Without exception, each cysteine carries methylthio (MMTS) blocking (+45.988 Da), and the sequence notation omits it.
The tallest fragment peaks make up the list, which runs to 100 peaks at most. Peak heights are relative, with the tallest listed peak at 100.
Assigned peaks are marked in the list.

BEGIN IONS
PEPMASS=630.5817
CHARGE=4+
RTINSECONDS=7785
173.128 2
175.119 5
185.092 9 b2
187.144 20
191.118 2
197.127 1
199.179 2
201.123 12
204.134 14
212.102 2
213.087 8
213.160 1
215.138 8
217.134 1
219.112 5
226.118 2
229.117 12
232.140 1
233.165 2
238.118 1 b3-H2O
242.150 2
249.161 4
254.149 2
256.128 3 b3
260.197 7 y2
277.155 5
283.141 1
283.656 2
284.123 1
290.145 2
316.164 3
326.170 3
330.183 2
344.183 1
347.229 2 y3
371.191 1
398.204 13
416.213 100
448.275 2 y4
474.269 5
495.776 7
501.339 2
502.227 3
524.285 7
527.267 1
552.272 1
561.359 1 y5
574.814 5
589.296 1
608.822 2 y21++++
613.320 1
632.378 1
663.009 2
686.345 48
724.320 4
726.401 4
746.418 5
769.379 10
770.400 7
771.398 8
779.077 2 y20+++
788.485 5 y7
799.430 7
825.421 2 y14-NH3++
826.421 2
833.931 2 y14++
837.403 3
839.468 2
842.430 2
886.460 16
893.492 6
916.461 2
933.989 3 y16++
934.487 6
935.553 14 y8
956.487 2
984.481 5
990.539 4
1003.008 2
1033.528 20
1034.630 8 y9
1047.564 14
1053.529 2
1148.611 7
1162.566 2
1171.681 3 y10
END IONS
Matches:
#1 SPAFIHSIDENHHVFLNLTSLK	0.90
Chemical formula: C115H175N31O33; Share of listed intensity explained: 12%; Backbone bonds with an ion: 13 of 21; From protein: Pre-mRNA-splicing factor SAD1 (SAD1, P43589); Species: Saccharomyces cerevisiae; Observed mass: 2518.298 Da
Probably mixed in: ITGPFNMQIIK (2+), giving 215.14: b2; 501.34: y4; 632.38: y5; 746.42: y6; 893.49: y7; 990.54: y8; 1047.56: y9; 1148.61: y10

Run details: Taxon: Saccharomyces cerevisiae. Experimental condition: material: whole cell lysate, affinity pulldown eluate; medium: YPD; time: mid-exponential phase. The digestion used trypsin. These spectra were measured on Q Exactive.